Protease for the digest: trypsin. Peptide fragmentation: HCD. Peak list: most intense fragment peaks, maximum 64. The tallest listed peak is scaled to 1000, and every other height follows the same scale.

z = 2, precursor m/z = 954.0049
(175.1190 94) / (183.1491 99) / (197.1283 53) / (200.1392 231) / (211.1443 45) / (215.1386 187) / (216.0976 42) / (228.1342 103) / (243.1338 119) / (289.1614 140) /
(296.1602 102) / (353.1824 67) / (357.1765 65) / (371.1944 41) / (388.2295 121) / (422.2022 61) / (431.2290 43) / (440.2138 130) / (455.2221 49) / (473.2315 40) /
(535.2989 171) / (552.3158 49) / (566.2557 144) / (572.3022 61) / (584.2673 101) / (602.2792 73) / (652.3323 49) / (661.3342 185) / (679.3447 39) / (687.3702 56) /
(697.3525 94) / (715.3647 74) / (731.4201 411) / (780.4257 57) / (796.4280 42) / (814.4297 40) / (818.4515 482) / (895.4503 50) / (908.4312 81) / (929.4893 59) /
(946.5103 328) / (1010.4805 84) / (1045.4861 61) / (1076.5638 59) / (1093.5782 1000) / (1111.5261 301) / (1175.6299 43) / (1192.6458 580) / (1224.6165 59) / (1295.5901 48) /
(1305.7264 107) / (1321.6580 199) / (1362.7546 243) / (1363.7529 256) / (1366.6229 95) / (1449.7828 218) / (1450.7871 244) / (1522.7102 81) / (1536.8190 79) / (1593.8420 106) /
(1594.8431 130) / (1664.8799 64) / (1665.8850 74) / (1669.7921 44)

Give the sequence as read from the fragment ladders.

For the precursor at m/z 954.0049 in charge state 2+, the neutral mass is 1905.995 Da.

Take water plus a proton (19.018) as the start and read the y series from the C-terminus:
y1 175.1190: +156.1012 = R
y2 289.1614: +114.0424 = N
y3 388.2295: +99.0681 = V
y4 535.2989: +147.0694 = F
y6 731.4201: +196.1212 = a gap that may be P + V (this step gives no order)
y7 818.4515: +87.0314 = S
y8 946.5103: +128.0588 = Q
y9 1093.5782: +147.0679 = F
y10 1192.6458: +99.0676 = V
y11 1305.7264: +113.0806 = L/I
y12 1362.7546: +57.0282 = G
y13 1449.7828: +87.0282 = S
y14 1536.8190: +87.0362 = S
y15 1593.8420: +57.0230 = G
y16 1664.8799: +71.0379 = A
Whole peptide (MH+) minus the last y ion: 242.12 = a gap that may be E + L/I, or K + N (this step gives no order)

From the N-terminus, the b series, with one proton (1.007) as its origin:
b2 243.1338: +242.1265 = a gap that may be E + L/I, or K + N (this step gives no order)
b 371.1944: +128.0606 = a gap that may be Q, or A + G (this step gives no order)
b 602.2792: +231.0848 = a gap that may be A + C(+57.02) (this step gives no order)
b 715.3647: +113.0855 = L/I
b 814.4297: +99.0650 = V

Combined: [242.1265 Da]AGSSGLVFQS[196.1212 Da]FVNR. These steps give only the mass of each gap. Leu and Ile weigh the same, so both are written L.

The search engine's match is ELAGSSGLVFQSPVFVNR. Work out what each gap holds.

242.1265 = EL (calculated 242.127)
196.1212 = PV (calculated 196.121)
The whole peptide comes to 1905.995 Da, against 1905.995 measured.

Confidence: high
Annotated peaks: y1+ (175.1190), int. PV (197.1283), a2+ (215.1386), int. QS (216.0976), b2+ (243.1338), y2+ (289.1614), b3-H2O+ (296.1602), b4-H2O+ (353.1824), b4+ (371.1944), y3+ (388.2295), int. SPVF (431.2290), b5-H2O+ (440.2138), y4+ (535.2989), b7-H2O+ (584.2673), b7+ (602.2792), a8+ (687.3702), b8-H2O+ (697.3525), b8+ (715.3647), y6+ (731.4201), b9+ (814.4297), y7+ (818.4515), y8-NH3+ (929.4893), y8+ (946.5103), y9+ (1093.5782), y10-NH3+ (1175.6299), y10+ (1192.6458), y11+ (1305.7264), y12+ (1362.7546), y12+ isotope (1363.7529), y13+ (1449.7828), y13+ isotope (1450.7871), y14+ (1536.8190), y15+ (1593.8420), y15+ isotope (1594.8431), y16+ (1664.8799), y16+ isotope (1665.8850)